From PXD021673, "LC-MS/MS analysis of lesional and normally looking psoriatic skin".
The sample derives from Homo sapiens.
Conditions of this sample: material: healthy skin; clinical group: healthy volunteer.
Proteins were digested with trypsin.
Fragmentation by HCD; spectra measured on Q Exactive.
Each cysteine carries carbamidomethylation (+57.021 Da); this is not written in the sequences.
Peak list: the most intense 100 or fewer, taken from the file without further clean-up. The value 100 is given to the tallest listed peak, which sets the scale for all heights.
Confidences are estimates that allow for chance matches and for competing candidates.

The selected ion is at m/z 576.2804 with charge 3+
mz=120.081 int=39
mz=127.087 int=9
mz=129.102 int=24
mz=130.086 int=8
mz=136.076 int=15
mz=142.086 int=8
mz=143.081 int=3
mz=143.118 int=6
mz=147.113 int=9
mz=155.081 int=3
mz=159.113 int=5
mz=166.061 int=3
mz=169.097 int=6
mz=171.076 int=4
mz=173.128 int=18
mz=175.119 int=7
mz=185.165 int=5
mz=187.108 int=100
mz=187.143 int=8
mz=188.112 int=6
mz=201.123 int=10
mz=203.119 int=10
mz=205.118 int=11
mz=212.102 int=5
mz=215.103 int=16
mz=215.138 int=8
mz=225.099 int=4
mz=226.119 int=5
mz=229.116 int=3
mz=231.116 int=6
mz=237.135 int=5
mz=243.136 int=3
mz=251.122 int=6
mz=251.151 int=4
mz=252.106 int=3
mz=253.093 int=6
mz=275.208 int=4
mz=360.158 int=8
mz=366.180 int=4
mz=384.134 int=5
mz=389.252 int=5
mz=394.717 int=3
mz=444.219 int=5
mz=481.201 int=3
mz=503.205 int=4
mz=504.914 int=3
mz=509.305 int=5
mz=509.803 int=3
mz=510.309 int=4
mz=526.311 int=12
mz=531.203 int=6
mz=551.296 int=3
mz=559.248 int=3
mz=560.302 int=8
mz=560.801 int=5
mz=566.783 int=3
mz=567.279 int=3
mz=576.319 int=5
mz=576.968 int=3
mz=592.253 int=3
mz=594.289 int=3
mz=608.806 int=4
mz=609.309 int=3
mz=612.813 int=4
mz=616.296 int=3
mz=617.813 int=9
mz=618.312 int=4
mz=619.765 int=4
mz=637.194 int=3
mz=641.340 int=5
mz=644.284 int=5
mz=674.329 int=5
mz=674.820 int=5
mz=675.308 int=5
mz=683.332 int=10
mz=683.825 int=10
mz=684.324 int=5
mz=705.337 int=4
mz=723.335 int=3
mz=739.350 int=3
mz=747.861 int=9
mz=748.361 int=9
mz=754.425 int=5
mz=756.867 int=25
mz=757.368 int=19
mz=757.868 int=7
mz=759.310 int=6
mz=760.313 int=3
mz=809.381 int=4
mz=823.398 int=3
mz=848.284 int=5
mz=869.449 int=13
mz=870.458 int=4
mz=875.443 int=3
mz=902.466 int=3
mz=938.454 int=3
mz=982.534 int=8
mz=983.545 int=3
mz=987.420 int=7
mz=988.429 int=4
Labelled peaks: imm F = 120.081 | y1-H2O = 129.102 | y1-NH3 = 130.086 | y1 = 147.113 | a2 = 187.108 | a2 isotope = 188.112 | b2 = 215.103 | internal-DH-CO = 225.099 | internal-HL = 251.151 | internal-DH = 253.093 | y2 = 275.208 | internal-DHL = 366.180 | internal-MDH = 384.134 | y3 = 389.252 | y12^3+ = 504.914 | y4 = 526.311 | internal-FMDH = 531.203 | y9-H2O^2+ = 551.296 | y9^2+ = 560.302 | y9^2+ isotope = 560.801 | b10-H2O^2+ = 592.253 | y10-H2O^2+ = 608.806 | y10-H2O^2+ isotope = 609.309 | y10^2+ = 617.813 | y10^2+ isotope = 618.312 | y5 = 641.340 | y11-H2O^2+ = 674.329 | y11-NH3^2+ = 674.820 | y11^2+ = 683.332 | y12-H2O^2+ = 747.861 | y12-H2O^2+ isotope = 748.361 | y6 = 754.425 | y12^2+ = 756.867 | y12^2+ isotope = 757.368 | y12^2+ 2nd isotope = 757.868 | y7 = 869.449 | y7 isotope = 870.458 | y8 = 982.534 | y8 isotope = 983.545
Likeliest peptide: DVFMDHLDIDHNKK
How sure: 99%
Other possibilities: nothing close
Calculated monoisotopic mass: 1725.8145 Da
Precursor mass error: +2.8 ppm
Intensity explained: 57%
Cleavages seen: 12 of 13
Source protein: Filaggrin (FLG, P20930)
Location: 55-68
Species: Homo sapiens